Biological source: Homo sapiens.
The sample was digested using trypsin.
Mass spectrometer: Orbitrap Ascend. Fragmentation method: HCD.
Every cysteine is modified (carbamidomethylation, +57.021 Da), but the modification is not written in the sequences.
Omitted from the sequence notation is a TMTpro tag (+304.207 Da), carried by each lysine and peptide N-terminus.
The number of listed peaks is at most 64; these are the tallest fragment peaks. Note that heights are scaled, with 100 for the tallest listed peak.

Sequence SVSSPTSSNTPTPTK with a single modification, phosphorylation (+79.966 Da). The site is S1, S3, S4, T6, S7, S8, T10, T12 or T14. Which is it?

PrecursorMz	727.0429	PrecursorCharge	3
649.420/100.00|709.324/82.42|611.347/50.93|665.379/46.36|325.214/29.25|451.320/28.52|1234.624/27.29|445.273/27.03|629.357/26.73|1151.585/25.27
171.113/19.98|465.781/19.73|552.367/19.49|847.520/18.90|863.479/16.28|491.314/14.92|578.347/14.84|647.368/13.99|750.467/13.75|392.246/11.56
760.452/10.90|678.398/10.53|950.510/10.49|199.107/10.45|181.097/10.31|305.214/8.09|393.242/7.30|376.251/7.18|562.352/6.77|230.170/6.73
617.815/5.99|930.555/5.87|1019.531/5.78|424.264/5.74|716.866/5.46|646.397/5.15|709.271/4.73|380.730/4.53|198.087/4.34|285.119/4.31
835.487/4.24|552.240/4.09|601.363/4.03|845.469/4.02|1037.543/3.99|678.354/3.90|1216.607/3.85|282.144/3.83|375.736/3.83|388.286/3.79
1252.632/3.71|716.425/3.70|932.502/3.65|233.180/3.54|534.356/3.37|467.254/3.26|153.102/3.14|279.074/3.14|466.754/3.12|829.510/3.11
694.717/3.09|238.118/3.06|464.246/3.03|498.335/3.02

Take b8 at 1037.543 and b9 at 1151.585: this evidence fits T10 and not S8. The observation of y5^2 at 424.264, y4 at 750.467 and y5 at 847.520 is consistent with T10 and inconsistent with T12. The ions b7 at 950.510, b8 at 1037.543 and b9 at 1151.585 fit T10 and not S7. The site of modification is T10; the peptide is SVSSPTSSNT(ph)PTPTK.

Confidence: very high, 99%
What each peak is:
171.113	int PT-CO
181.097	int PT-H2O
199.107	int PT
279.074	int T(ph)P
305.214	intact tag
325.214	y3^2
375.736	y4^2
392.246	b1
424.264	y5^2
451.320	y1
465.781	y6-H3PO4^2
491.314	b2
534.356	y2-H2O
552.367	y2
578.347	b3
647.368	b4-H2O
649.420	y3
665.379	b4
750.467	y4
829.510	y5-H2O
835.487	a6
845.469	b6-H2O
847.520	y5
863.479	b6
930.555	y6-H3PO4
932.502	b7-H2O
950.510	b7
1019.531	b8-H2O
1037.543	b8
1151.585	b9
1234.624	b10-H3PO4